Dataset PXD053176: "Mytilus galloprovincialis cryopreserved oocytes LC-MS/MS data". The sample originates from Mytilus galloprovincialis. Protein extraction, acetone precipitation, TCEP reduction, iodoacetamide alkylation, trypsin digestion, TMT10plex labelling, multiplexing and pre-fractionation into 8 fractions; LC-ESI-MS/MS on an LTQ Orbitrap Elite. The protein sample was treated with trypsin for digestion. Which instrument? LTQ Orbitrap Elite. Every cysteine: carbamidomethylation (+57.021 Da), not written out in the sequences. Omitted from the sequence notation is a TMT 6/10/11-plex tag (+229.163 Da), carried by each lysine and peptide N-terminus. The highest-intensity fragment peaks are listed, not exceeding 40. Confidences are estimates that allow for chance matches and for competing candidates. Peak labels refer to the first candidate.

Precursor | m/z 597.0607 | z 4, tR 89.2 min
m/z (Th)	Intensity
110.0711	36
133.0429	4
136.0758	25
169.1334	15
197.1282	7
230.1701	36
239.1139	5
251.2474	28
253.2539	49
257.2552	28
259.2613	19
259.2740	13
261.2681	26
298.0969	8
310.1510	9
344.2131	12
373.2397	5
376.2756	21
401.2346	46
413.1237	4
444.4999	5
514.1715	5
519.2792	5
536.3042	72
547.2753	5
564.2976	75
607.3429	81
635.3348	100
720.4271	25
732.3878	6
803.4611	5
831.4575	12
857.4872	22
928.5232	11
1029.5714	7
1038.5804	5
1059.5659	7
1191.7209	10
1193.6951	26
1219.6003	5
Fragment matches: 376.2756 y1 +K, 536.3042 y2 +C, 607.3429 y3 +A, 720.4271 y4 +I, 857.4872 y5 +H, 928.5232 y6 +A, 1029.5714 y7 +T, 344.2131 b1 +N, 401.2346 b2 +G, 564.2976 b3 +Y, 635.3348 b4 +A, 732.3878 b5 +P, 831.4575 b6 +V, 1059.5659 b8 +LD, 1219.6003 b9 +C, 519.2792 y2-NH3, 547.2753 b3-NH3, 373.2397 a2, 803.4611 a6, 169.1334 internal-PV-CO, 197.1282 internal-PV, 239.1139 internal-HT, 298.0969 internal-CH, 310.1510 internal-HTA, 413.1237 internal-DCH, 514.1715 internal-DCHT, 110.0711 immonium H, 133.0429 immonium C(cam), 136.0758 immonium Y, 230.1701 tag ion
Candidate: NGYAPVLDCHTAHIACK [0.99]
Molecular formula: C98[13C]8H167N27[15N]2O29S2
Theoretical neutral mass: 2384.2135 Da
Error: +0.1 ppm
Intensity explained: 76%
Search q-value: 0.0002
Protein: Elongation factor 1-alpha (EF1-alpha, Q6BD10)
Taxon: Mytilus galloprovincialis
Measured neutral mass: 2384.214 Da
Residues the ladder does not order: L7-D8